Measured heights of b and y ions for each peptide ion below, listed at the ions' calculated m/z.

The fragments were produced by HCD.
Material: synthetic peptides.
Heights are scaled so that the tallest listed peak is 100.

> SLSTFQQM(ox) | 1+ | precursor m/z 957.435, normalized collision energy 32
• m/z: 166.053 rel: 70 annotation: y1
• m/z: 201.123 rel: 61 annotation: b2
• m/z: 288.155 rel: 10 annotation: b3
• m/z: 294.112 rel: 100 annotation: y2
• m/z: 389.203 rel: 8 annotation: b4
• m/z: 422.170 rel: 36 annotation: y3
• m/z: 536.271 rel: 16 annotation: b5
• m/z: 569.239 rel: 24 annotation: y4
• m/z: 664.330 rel: 12 annotation: b6
• m/z: 792.389 rel: 10 annotation: b7

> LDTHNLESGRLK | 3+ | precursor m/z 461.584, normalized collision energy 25
• m/z: 147.113 rel: 1 annotation: y1
• m/z: 229.118 rel: 16 annotation: b2
• m/z: 280.679 rel: 13 annotation: y5++
• m/z: 291.138 rel: 3 annotation: b5++
• m/z: 330.166 rel: 1 annotation: b3
• m/z: 345.201 rel: 2 annotation: y6++
• m/z: 347.680 rel: 2 annotation: b6++
• m/z: 401.743 rel: 2 annotation: y7++
• m/z: 412.201 rel: 6 annotation: b7++
• m/z: 455.717 rel: 1 annotation: b8++
• m/z: 458.764 rel: 7 annotation: y8++
• m/z: 467.225 rel: 2 annotation: b4
• m/z: 473.319 rel: 7 annotation: y4
• m/z: 527.294 rel: 19 annotation: y9++
• m/z: 560.352 rel: 42 annotation: y5
• m/z: 562.278 rel: 3 annotation: b10++
• m/z: 577.817 rel: 71 annotation: y10++
• m/z: 581.268 rel: 9 annotation: b5
• m/z: 618.820 rel: 3 annotation: b11++
• m/z: 635.331 rel: 100 annotation: y11++
• m/z: 689.394 rel: 12 annotation: y6
• m/z: 694.352 rel: 7 annotation: b6
• m/z: 802.478 rel: 3 annotation: y7
• m/z: 823.394 rel: 3 annotation: b7
• m/z: 916.521 rel: 5 annotation: y8

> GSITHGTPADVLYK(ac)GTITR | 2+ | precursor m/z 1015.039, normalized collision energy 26
• m/z: 175.119 rel: 3 annotation: y1
• m/z: 389.251 rel: 4 annotation: y3
• m/z: 496.251 rel: 21 annotation: b5
• m/z: 547.320 rel: 10 annotation: y5
• m/z: 553.273 rel: 20 annotation: b6
• m/z: 654.321 rel: 66 annotation: b7
• m/z: 835.947 rel: 58 annotation: y15++
• m/z: 877.460 rel: 4 annotation: b17++
• m/z: 880.489 rel: 6 annotation: y7
• m/z: 886.471 rel: 33 annotation: y16++
• m/z: 937.437 rel: 11 annotation: b10
• m/z: 993.573 rel: 6 annotation: y8
• m/z: 1092.641 rel: 19 annotation: y9
• m/z: 1312.653 rel: 6 annotation: b13
• m/z: 1375.758 rel: 100 annotation: y12
• m/z: 1476.806 rel: 15 annotation: y13
• m/z: 1533.827 rel: 46 annotation: y14
• m/z: 1670.886 rel: 7 annotation: y15

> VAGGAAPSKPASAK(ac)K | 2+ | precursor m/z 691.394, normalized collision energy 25
• m/z: 147.113 rel: 9 annotation: y1
• m/z: 171.113 rel: 2 annotation: b2
• m/z: 317.218 rel: 6 annotation: y2
• m/z: 356.193 rel: 16 annotation: b5
• m/z: 388.255 rel: 2 annotation: y3
• m/z: 427.230 rel: 38 annotation: b6
• m/z: 475.287 rel: 4 annotation: y4
• m/z: 478.282 rel: 8 annotation: y9++
• m/z: 513.801 rel: 14 annotation: y10++
• m/z: 549.319 rel: 5 annotation: y11++
• m/z: 577.830 rel: 11 annotation: y12++
• m/z: 606.341 rel: 39 annotation: y13++
• m/z: 618.341 rel: 4 annotation: b14++
• m/z: 641.859 rel: 17 annotation: y14++
• m/z: 643.377 rel: 20 annotation: y6
• m/z: 739.410 rel: 7 annotation: b9
• m/z: 771.472 rel: 4 annotation: y7
• m/z: 955.557 rel: 100 annotation: y9
• m/z: 994.532 rel: 2 annotation: b12
• m/z: 1026.594 rel: 18 annotation: y10
• m/z: 1065.569 rel: 5 annotation: b13
• m/z: 1097.631 rel: 1 annotation: y11
• m/z: 1211.674 rel: 4 annotation: y13
• m/z: 1235.674 rel: 9 annotation: b14

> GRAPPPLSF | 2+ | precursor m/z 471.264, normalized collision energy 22
• m/z: 166.086 rel: 36 annotation: y1
• m/z: 240.140 rel: 10 annotation: b5++
• m/z: 253.118 rel: 81 annotation: y2
• m/z: 285.167 rel: 2 annotation: b3
• m/z: 288.666 rel: 35 annotation: b6++
• m/z: 345.208 rel: 21 annotation: b7++
• m/z: 382.220 rel: 4 annotation: b4
• m/z: 388.724 rel: 45 annotation: b8++
• m/z: 463.255 rel: 3 annotation: y4
• m/z: 479.272 rel: 3 annotation: b5
• m/z: 560.308 rel: 2 annotation: y5
• m/z: 657.361 rel: 2 annotation: y6
• m/z: 689.409 rel: 100 annotation: b7
• m/z: 776.441 rel: 33 annotation: b8

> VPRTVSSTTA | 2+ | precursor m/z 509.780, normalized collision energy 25
• m/z: 191.103 rel: 83 annotation: y2
• m/z: 292.150 rel: 6 annotation: y3
• m/z: 414.732 rel: 10 annotation: b8++
• m/z: 454.277 rel: 3 annotation: b4
• m/z: 460.246 rel: 12 annotation: y9++
• m/z: 465.256 rel: 16 annotation: b9++
• m/z: 466.214 rel: 2 annotation: y5
• m/z: 553.346 rel: 14 annotation: b5
• m/z: 640.378 rel: 17 annotation: b6
• m/z: 727.410 rel: 27 annotation: b7
• m/z: 822.432 rel: 3 annotation: y8
• m/z: 828.457 rel: 100 annotation: b8
• m/z: 919.484 rel: 8 annotation: y9

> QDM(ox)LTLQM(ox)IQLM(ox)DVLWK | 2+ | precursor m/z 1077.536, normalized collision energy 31
• m/z: 147.113 rel: 19 annotation: y1
• m/z: 244.093 rel: 23 annotation: b2
• m/z: 333.192 rel: 100 annotation: y2
• m/z: 391.128 rel: 77 annotation: b3
• m/z: 446.276 rel: 64 annotation: y3
• m/z: 504.212 rel: 36 annotation: b4
• m/z: 545.345 rel: 33 annotation: y4
• m/z: 605.260 rel: 26 annotation: b5
• m/z: 660.372 rel: 27 annotation: y5
• m/z: 718.344 rel: 15 annotation: b6
• m/z: 807.407 rel: 41 annotation: y6
• m/z: 846.403 rel: 5 annotation: b7
• m/z: 920.491 rel: 27 annotation: y7
• m/z: 1048.550 rel: 52 annotation: y8
• m/z: 1161.634 rel: 34 annotation: y9
• m/z: 1308.669 rel: 32 annotation: y10
• m/z: 1436.728 rel: 30 annotation: y11
• m/z: 1549.812 rel: 10 annotation: y12
• m/z: 1650.859 rel: 7 annotation: y13